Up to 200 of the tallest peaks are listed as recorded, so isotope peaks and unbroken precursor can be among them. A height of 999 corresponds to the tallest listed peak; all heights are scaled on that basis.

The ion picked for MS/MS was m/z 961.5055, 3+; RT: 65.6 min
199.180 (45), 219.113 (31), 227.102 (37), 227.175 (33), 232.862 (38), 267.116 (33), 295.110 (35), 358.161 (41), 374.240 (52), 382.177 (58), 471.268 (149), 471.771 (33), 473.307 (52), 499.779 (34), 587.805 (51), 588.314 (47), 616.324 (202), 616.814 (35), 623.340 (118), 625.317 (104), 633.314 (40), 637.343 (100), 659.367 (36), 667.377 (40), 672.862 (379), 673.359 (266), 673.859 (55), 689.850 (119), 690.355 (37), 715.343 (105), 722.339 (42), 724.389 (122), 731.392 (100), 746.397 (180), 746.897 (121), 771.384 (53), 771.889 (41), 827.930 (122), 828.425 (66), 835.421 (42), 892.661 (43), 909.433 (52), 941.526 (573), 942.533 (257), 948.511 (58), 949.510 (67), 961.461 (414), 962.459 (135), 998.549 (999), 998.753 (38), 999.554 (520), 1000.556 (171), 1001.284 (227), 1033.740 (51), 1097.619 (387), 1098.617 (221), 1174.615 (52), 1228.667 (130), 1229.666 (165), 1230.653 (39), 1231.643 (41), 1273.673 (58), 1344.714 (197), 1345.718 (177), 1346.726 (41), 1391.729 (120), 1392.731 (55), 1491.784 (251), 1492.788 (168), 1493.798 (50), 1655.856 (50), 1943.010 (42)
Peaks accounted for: 374.24 y3 +VQK, 473.31 y4 +V, 731.39 y6 +EE, 941.53 y8 +PI, 471.27 y8^2+, 998.55 y9 +G, 499.78 y9^2+, 1097.62 y10 +V, 1228.67 y11 +M, 1391.73 y12 +Y, 227.18 b2 +IL, 835.42 b8, 948.51 b9 +L, 1174.62 b11 +PE, 587.81 b11^2+, 1273.67 b12 +V, 637.34 b12^2+, 1344.71 b13 +A, 672.86 b13^2+, 1491.78 b14 +F, 746.40 b14^2+, 827.93 b15^2+ +Y, 199.18 a2, 219.11 int(AF), 227.10 int(PE), 267.12 int(YM-CO), 295.11 int(YM), 358.16 int(ELD), 382.18 int(AFY), 471.77 y8^2+ M+1, 673.36 b13^2+ M+1, 673.86 b13^2+ M+2, 746.90 b14^2+ M+1, 828.43 b15^2+ M+1, 942.53 y8 M+1, 949.51 b9 M+1, 999.55 y9 M+1, 1000.56 y9 M+2, 1098.62 y10 M+1, 1229.67 y11 M+1, 1345.72 b13 M+1, 1346.73 b13 M+2, 1392.73 y12 M+1, 1492.79 b14 M+1, 1493.80 b14 M+2
Sequence: ILGGELDHLPEVAFYMVGPIEEVVQK
Estimated probability: 99%
Theoretical neutral mass: 2881.4936 Da
Precursor mass error: +0.4 ppm
Explained intensity: 75%
Bond coverage: 14 of 25
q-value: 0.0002
Neutral mass: 2881.495 Da
Order not fixed by the main ion series: G3-H8, P10-E11, P19-I20, V24-K26

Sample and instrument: Digestion protease: trypsin. Tandem mass spectra were obtained on Q Exactive Plus.